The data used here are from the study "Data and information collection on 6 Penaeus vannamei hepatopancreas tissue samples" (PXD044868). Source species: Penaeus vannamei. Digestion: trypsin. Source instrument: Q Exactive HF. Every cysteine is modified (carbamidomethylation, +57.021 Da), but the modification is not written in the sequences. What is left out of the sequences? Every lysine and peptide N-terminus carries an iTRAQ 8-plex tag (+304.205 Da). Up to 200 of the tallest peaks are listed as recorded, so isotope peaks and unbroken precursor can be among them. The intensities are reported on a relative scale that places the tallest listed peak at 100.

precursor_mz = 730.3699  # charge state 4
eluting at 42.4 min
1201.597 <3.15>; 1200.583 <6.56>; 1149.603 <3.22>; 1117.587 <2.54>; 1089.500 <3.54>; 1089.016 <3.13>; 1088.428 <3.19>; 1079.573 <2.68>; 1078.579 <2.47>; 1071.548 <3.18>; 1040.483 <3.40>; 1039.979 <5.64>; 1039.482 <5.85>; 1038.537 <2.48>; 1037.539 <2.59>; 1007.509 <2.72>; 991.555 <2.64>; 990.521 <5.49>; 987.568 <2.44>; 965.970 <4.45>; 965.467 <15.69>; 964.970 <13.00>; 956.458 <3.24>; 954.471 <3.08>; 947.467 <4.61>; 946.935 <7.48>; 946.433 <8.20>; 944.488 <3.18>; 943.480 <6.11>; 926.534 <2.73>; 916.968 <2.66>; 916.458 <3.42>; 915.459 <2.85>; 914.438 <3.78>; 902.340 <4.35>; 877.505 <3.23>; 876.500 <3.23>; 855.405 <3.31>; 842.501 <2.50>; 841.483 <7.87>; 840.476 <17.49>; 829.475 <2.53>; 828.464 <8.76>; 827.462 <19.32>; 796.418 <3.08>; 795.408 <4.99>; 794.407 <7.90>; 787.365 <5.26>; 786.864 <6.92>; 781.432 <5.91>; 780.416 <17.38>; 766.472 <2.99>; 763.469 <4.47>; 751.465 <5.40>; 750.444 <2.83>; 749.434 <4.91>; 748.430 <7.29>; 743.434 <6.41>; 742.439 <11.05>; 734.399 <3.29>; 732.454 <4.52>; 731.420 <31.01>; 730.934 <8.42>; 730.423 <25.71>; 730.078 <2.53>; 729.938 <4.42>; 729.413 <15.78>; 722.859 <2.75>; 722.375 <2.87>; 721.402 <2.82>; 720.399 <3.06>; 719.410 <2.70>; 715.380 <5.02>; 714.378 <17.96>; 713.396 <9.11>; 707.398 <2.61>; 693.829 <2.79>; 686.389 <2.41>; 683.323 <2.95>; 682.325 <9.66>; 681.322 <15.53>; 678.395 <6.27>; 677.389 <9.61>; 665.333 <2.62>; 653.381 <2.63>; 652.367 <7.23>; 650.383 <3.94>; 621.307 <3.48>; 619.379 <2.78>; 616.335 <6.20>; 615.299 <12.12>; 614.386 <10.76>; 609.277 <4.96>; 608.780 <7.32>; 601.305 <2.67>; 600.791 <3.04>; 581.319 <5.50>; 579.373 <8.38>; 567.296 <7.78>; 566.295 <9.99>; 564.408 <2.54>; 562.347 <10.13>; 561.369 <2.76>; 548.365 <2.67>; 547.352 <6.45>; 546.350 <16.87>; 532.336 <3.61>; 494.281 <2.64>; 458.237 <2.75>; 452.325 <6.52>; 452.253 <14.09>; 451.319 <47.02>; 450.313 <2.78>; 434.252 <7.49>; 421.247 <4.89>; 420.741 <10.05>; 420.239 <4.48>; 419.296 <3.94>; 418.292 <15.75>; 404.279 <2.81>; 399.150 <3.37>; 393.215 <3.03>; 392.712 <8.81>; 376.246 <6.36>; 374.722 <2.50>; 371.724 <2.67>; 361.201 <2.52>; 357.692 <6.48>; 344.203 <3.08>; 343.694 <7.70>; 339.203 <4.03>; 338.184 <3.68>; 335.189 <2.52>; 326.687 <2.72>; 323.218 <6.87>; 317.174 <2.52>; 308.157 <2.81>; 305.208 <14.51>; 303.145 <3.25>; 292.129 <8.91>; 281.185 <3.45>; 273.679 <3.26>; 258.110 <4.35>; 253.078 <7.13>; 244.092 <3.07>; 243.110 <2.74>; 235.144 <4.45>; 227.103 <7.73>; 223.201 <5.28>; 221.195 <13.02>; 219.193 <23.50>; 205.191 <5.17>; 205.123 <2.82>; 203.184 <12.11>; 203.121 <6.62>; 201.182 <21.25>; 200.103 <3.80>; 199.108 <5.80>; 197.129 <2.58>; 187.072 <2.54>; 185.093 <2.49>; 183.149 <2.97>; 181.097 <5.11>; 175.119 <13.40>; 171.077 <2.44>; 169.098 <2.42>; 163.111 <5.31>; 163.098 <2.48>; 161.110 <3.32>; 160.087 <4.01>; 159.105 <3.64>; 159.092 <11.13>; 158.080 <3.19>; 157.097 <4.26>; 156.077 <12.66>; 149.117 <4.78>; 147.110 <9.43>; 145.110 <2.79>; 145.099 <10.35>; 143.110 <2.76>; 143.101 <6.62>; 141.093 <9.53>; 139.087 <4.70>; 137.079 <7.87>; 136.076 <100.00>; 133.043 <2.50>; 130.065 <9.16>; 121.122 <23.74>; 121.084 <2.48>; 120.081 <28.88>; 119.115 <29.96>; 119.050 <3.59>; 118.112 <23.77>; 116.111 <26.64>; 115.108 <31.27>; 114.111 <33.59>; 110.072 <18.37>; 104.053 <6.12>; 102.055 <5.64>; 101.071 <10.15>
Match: M(+15.99)YVLYPSSEDRDDWVYQK
Match confidence: high
Mods: oxidation on M1
Taxon: Penaeus vannamei
Measured neutral mass: 2917.450 Da
Ions assigned:
- immonium Q, 101.07
- immonium E, 102.06
- immonium M, 104.05
- reporter, 114.11
- reporter, 115.11
- reporter, 116.11
- reporter, 118.11
- reporter, 119.12
- reporter, 121.12
- immonium Y, 136.08
- immonium Y isotope, 137.08
- immonium W, 159.09
- y3++, 371.72
- y1+, 451.32
- b1+, 452.25
- y1+ isotope, 452.33
- y2-H2O+, 561.37
- y2-NH3+, 562.35
- y2+, 579.37
- b2+, 615.30
- b3-CH4SO+, 650.38
- a3+, 686.39
- b3+, 714.38
- b3+ isotope, 715.38
- y3+, 742.44
- b4-CH4SO+, 763.47
- b4+, 827.46
- b4+ isotope, 828.46
- y12++, 916.46
- y12++ isotope, 916.97
- b13++, 946.43
- b13++ isotope, 946.94
- y13-NH3++, 956.46
- y13++, 964.97
- y13++ isotope, 965.47
- y13++ 2nd isotope, 965.97
- b5+, 990.52
- b14++, 1039.48
- b14++ isotope, 1039.98
- b14++ 2nd isotope, 1040.48
- b15++, 1089.02